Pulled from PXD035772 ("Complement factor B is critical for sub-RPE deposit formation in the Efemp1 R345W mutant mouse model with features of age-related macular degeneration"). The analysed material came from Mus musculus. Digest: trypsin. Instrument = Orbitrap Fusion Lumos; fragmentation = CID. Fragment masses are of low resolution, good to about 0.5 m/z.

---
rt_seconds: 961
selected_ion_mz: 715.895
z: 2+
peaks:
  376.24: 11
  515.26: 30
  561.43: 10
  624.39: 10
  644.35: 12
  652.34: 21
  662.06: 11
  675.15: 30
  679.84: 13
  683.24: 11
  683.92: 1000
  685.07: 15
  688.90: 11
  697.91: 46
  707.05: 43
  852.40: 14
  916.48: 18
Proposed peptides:
1) (tmt)-GVEHAM(ox)ANK(tmt)	very likely, 90%
Calculated mass: 1429.7753 Da
Explained intensity: 9%
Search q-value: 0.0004
Protein match: Thrombospondin-1 (Thbs1, P35441)
Precursor neutral mass: 1429.775 Da
Stretches of unproven order: G1-E3, A5-N8
Peak assignments:
  376.24 y1
  515.26 b3
  652.34 b4
  707.05 parent-H2O^2
  852.40 b6-H2O